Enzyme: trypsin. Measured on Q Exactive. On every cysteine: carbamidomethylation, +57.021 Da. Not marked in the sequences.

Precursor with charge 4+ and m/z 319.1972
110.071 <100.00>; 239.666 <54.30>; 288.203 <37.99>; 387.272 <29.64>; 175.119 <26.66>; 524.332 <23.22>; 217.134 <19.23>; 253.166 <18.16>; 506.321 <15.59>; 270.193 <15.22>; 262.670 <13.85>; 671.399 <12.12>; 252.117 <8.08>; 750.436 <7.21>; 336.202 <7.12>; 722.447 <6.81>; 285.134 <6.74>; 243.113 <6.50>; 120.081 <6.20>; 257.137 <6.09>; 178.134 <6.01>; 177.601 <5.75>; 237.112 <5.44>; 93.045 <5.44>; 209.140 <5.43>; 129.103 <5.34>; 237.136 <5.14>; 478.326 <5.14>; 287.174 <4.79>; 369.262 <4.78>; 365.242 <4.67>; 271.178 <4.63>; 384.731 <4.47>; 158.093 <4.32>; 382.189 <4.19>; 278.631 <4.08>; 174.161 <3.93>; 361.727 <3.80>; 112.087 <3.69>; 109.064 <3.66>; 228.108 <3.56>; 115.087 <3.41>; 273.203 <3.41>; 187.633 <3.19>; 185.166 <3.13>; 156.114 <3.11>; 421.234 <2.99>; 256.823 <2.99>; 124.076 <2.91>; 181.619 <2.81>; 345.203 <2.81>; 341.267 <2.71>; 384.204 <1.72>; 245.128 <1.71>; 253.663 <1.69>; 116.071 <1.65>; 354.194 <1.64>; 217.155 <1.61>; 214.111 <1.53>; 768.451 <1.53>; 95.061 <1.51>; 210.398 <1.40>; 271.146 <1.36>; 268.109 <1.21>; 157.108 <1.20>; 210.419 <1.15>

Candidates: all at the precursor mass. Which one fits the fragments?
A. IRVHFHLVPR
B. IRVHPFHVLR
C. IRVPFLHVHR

B.

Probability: 99%
Peak identities:
y1 +R: 175.119
y2 +L: 288.203
y3 +V: 387.272
y4 +H: 524.332
y4^2: 262.670
y5 +F: 671.399
y5^2: 336.202
y6 +P: 768.451
y6^2: 384.731
y6^3: 256.823
b2 +IR: 270.193
b3 +V: 369.262
b4 +H: 506.321
b4^2: 253.663
b6 +PF: 750.436
y1-18: 157.108
y1-17: 158.093
y2-17: 271.178
b2-17: 253.166
a3: 341.267
a4: 478.326
a6: 722.447
int(VH-28): 209.140
int(PF-28): 217.134
int(VH): 237.136
int(PF): 245.128
int(FH): 285.134
int(HPF): 382.189
int(FHV): 384.204
H immonium: 110.071
R-17 immonium: 112.087
F immonium: 120.081